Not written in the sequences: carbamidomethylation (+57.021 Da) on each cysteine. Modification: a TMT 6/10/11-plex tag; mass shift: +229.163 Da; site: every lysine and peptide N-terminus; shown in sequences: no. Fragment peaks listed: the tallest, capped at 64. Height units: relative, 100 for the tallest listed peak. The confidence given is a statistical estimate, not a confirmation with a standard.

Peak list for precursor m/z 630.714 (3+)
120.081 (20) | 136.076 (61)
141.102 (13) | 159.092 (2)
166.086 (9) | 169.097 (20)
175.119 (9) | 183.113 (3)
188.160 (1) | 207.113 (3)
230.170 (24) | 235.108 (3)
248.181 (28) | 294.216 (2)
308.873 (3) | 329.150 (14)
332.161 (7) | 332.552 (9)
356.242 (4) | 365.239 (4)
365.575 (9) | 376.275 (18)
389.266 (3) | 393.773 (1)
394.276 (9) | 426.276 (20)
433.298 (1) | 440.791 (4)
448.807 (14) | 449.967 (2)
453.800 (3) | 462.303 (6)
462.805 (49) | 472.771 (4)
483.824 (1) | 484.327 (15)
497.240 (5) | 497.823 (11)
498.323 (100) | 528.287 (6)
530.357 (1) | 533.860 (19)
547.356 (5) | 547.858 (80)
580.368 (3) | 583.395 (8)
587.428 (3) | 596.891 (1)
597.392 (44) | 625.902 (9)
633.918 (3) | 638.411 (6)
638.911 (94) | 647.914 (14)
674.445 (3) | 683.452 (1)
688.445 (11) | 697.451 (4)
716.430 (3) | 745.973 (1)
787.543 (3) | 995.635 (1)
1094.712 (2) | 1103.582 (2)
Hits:
1. KVTHAVVTVPAYF [99%]
Calculated monoisotopic mass: 1889.1181 Da; Matched intensity: 71%; Bond coverage: 11 of 12; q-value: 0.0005; Cleavage: one end was not made by the enzyme; Residues the ladder does not order: V2-T3
Peak identities:
120.081 (20) [immonium F] | 136.076 (61) [immonium Y]
141.102 (13) [PA-CO internal] | 159.092 (2) [unknown]
166.086 (9) [y1] | 169.097 (20) [PA internal]
175.119 (9) [unknown] | 183.113 (3) [unknown]
188.160 (1) [unknown] | 207.113 (3) [AY-CO internal]
230.170 (24) [intact tag] | 235.108 (3) [AY internal]
248.181 (28) [unknown] | 294.216 (2) [b1++]
308.873 (3) [unknown] | 329.150 (14) [y2]
332.161 (7) [PAY internal] | 332.552 (9) [unknown]
356.242 (4) [unknown] | 365.239 (4) [unknown]
365.575 (9) [unknown] | 376.275 (18) [unknown]
389.266 (3) [unknown] | 393.773 (1) [unknown]
394.276 (9) [b3++] | 426.276 (20) [unknown]
433.298 (1) [unknown] | 440.791 (4) [unknown]
448.807 (14) [unknown] | 449.967 (2) [unknown]
453.800 (3) [b4-H2O++] | 462.303 (6) [unknown]
462.805 (49) [b4++] | 472.771 (4) [unknown]
483.824 (1) [unknown] | 484.327 (15) [unknown]
497.240 (5) [y4] | 497.823 (11) [unknown]
498.323 (100) [b5++] | 528.287 (6) [unknown]
530.357 (1) [unknown] | 533.860 (19) [unknown]
547.356 (5) [unknown] | 547.858 (80) [b6++]
580.368 (3) [unknown] | 583.395 (8) [unknown]
587.428 (3) [b1] | 596.891 (1) [unknown]
597.392 (44) [b7++] | 625.902 (9) [unknown]
633.918 (3) [unknown] | 638.411 (6) [unknown]
638.911 (94) [b8-H2O++] | 647.914 (14) [b8++]
674.445 (3) [unknown] | 683.452 (1) [unknown]
688.445 (11) [b9-H2O++] | 697.451 (4) [b9++]
716.430 (3) [unknown] | 745.973 (1) [b10++]
787.543 (3) [b3] | 995.635 (1) [b5]
1094.712 (2) [b6] | 1103.582 (2) [y10]

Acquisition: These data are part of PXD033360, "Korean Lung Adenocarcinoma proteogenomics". Sample from Homo sapiens. Sample details: material: lung tissue; clinical group: never-smoker lung adenocarcinoma without EGFR or ALK alteration; extract: tryptic peptides, high-pH reversed-phase fraction, global proteome; fraction: 9. Enzyme used for proteolysis: trypsin. Spectra were recorded on Q Exactive using HCD fragmentation.